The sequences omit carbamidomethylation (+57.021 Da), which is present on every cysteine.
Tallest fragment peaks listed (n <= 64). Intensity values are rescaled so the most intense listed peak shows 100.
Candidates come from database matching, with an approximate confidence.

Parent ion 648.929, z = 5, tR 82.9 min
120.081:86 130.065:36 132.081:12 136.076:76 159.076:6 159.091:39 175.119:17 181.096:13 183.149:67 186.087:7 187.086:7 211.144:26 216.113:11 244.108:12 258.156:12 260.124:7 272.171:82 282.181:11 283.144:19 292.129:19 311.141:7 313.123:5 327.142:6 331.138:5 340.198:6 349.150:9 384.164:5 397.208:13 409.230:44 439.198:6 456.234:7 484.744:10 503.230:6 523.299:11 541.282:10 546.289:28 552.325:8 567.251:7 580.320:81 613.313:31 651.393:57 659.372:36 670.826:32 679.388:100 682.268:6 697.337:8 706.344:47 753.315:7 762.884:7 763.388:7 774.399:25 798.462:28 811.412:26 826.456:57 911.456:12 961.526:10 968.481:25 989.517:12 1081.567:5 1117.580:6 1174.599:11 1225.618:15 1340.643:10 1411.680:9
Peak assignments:
immonium F	120.081
immonium Y	136.076
int SA	159.076
immonium W	159.091
y1	175.119
int PI-CO	183.149
int QG	186.087
int PI	211.144
int GW-CO	216.113
int GW	244.108
b2	258.156
int SAT	260.124
y2	272.171
int PIA	282.181
int FY-CO	283.144
int YQ	292.129
int FY	311.141
int GWS	331.138
b7^2	340.198
int YQG	349.150
int PIAN[+0.9840]	397.208
y3	409.230
int FYQ	439.198
y7^2	456.234
y8^2	484.744
b5	523.299
y9^2	541.282
y4	546.289
a6	552.325
b6	580.320
y11^2	613.313
a7	651.393
y5	659.372
y12^2	670.826
b7	679.388
y13-H2O^2	697.337
y13^2	706.344
y14^2	762.884
y14^2+i	763.388
y6	774.399
a8	798.462
y15^2	811.412
b8	826.456
y7	911.456
a9	961.526
y8	968.481
b9	989.517
y9	1081.567
b10	1117.580
b11	1174.599
y11	1225.618
y12	1340.643
y13	1411.680
Likeliest peptide: RTPPAGVFYQGWSATPIAN[+0.9840]GSLGHDIHHPR (prob. 0.99)
Elemental formula: C146H214N44O41
Calculated monoisotopic mass: 3239.6013 Da
Intensity explained: 92%
Bond coverage: 22 of 29
Measured neutral mass: 3239.609 Da
Order not fixed by the main ion series: R1-T2, P3-A5, W12-T15, G20-S21

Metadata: The peptides result from digestion with trypsin. The instrument was Q Exactive HF.